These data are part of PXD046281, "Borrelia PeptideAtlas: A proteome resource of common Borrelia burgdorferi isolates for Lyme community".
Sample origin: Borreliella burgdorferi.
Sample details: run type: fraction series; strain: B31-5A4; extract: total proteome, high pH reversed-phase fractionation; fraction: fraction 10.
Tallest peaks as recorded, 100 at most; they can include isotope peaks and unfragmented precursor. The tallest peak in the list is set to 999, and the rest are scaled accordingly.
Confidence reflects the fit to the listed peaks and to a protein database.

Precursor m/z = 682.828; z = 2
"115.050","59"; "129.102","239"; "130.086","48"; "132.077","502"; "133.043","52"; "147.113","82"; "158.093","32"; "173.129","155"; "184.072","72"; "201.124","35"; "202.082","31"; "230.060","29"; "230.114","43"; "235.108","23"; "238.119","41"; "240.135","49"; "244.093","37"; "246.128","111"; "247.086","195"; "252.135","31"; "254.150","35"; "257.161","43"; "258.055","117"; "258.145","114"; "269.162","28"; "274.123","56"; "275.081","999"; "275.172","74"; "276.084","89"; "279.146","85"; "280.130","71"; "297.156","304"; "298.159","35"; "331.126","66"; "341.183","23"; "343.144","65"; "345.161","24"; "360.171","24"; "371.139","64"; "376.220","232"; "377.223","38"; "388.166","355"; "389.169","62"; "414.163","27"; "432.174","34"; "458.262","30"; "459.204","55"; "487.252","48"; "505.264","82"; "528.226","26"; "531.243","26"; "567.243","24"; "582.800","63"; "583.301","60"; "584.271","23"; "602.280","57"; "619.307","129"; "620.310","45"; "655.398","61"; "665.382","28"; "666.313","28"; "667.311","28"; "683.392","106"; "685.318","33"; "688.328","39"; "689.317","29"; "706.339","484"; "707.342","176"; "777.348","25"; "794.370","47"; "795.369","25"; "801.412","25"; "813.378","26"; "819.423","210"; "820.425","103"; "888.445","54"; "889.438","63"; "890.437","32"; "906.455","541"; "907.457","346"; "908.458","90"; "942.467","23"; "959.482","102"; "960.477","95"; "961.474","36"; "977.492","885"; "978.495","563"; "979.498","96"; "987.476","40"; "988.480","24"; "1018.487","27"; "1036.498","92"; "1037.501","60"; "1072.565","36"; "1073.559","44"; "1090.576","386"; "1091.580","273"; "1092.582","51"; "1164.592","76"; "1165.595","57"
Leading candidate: NC(cam)IASISNETQK
Estimated confidence: 99%
Modified residues: carbamidomethylation on C2 | Chemical formula: C54H93N17O22S | Matched intensity: 77% | Backbone bonds with an ion: 10 of 11 | Observed mass: 1363.641 Da
Fragment annotation:
  129.102 y1-H2O
  130.086 y1-NH3
  133.043 C(cam) immonium
  147.113 y1
  173.129 int SI-CO
  184.072 int SN-H2O
  201.124 int SI
  202.082 int SN
  230.114 int TQ
  244.093 int NE
  246.128 int C(cam)I-CO
  247.086 a2
  257.161 y2-H2O
  258.055 b2-NH3
  258.145 y2-NH3
  274.123 int C(cam)I
  275.081 b2
  275.172 y2
  276.084 b2 M+1
  331.126 int SNE
  345.161 y6-NH3^2
  360.171 a3
  371.139 b3-NH3
  376.220 y3
  377.223 y3 M+1
  388.166 b3
  389.169 b3 M+1
  432.174 int SNET
  459.204 b4
  487.252 y4-H2O
  505.264 y4
  528.226 b5-H2O
  602.280 y5-NH3
  619.307 y5
  620.310 y5 M+1
  688.328 y6-H2O
  689.317 y6-NH3
  706.339 y6
  707.342 y6 M+1
  801.412 y7-H2O
  819.423 y7
  820.425 y7 M+1
  888.445 y8-H2O
  906.455 y8
  907.457 y8 M+1
  908.458 y8 M+2
  959.482 y9-H2O
  960.477 y9-H2O M+1
  961.474 y9-H2O M+2
  977.492 y9
  978.495 y9 M+1
  979.498 y9 M+2
  1072.565 y10-H2O
  1073.559 y10-NH3
  1090.576 y10
  1091.580 y10 M+1
  1092.582 y10 M+2